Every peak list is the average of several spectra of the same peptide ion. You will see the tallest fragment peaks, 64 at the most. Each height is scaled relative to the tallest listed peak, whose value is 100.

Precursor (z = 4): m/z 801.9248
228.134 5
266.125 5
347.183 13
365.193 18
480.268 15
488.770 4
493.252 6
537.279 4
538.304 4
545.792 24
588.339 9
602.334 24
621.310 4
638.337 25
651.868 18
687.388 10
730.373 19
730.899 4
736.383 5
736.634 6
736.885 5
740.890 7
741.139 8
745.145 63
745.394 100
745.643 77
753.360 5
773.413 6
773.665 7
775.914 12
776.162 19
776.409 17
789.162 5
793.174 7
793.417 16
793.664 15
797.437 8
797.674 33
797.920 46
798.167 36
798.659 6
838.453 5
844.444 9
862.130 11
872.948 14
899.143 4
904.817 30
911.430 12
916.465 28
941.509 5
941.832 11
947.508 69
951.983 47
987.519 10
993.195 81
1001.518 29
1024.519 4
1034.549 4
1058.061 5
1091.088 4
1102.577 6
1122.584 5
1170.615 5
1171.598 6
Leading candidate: NIHQQALRELVASGFNRVFLGTDSAPHAR
Confidence: firm
Lower-ranked matches: n/a
PTMs: none | Elemental formula: C140H222N46O41 | Theoretical neutral mass: 3203.6701 Da | Protein: Dihydroorotase (pyrC, P05020) | Taxon: Escherichia coli
Labelled peaks:
ion	m/z
y27++++ M+1	745.39
y27+++	993.20
y27++++ M+2	745.64
y26+++	947.51
y27++++	745.15
y18++	951.98
p-NH3++++ M+1	797.92
p-NH3++++ M+2	798.17
p-NH3++++	797.67
y25+++	904.82
y19++	1001.52
y17++	916.47
y6+	638.34
b9++	545.79
b10++	602.33
b3+	365.19
b11++	651.87
y4+	480.27
y16++	872.95
b3-H2O+	347.18
y9+	911.43
y24+++	862.13
b12++	687.39
y15++	844.44
y28++++ M+1	773.67
b4+	493.25
y28++++	773.41
y7+	753.36
internal HQ	266.13
y23+++	838.45
y21++	1122.58
b2+	228.13
y20++	1058.06
b9-NH3++	537.28
y10+	1024.52
b13++	730.90
b19++	1091.09
b5+	621.31

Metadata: Source organism: Escherichia coli. Ions fragmented via HCD.